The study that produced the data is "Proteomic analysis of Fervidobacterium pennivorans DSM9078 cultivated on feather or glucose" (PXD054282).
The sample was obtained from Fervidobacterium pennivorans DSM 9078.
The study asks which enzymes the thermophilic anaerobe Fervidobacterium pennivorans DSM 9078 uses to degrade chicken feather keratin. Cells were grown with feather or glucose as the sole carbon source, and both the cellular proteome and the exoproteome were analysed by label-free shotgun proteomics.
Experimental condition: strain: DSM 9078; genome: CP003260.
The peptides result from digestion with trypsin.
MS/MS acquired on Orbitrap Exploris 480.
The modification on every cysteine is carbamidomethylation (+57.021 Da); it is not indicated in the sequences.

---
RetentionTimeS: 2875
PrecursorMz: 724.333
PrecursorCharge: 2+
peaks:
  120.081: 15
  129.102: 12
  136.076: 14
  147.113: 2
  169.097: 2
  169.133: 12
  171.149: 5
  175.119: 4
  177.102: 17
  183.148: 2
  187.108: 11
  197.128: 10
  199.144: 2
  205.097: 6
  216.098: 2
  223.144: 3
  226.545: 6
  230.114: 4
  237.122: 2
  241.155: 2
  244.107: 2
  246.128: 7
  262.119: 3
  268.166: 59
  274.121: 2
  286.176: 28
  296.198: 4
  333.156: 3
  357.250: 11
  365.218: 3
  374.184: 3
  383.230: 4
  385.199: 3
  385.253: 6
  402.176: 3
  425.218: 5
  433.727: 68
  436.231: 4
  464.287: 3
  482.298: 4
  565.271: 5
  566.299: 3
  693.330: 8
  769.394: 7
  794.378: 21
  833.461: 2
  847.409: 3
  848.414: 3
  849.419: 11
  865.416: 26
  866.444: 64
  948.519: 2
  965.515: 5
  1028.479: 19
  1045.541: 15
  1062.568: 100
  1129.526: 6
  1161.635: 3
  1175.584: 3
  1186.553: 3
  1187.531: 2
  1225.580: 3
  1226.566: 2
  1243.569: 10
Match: GFGGTYATQENFR
Posterior probability: 99%
Modifications: none
Elemental formula: C64H90N18O21
Monoisotopic mass: 1446.6528 Da
Share of listed intensity explained: 25%
Bond coverage: 10 of 12
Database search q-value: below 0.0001
From protein: D-Lysine 5,6-aminomutase alpha subunit (Ferpe_0545, H9UAZ0)
Species: Fervidobacterium pennivorans
Specificity: one end was not made by the enzyme
Order not fixed by the main ion series: G1-F2, N11-F12
Fragment assignments: 120.081: immonium F, 136.076: immonium Y, 175.119: y1+, 177.102: a2+, 205.097: b2+, 216.098: internal GGT, 244.107: b3-H2O+, 262.119: b3+, 402.176: b5-H2O+, 436.231: y3+, 565.271: y4+, 693.330: y5+, 794.378: y6+, 847.409: y7-H2O+, 865.416: y7+, 1028.479: y8+, 1129.526: y9+, 1186.553: y10+, 1243.569: y11+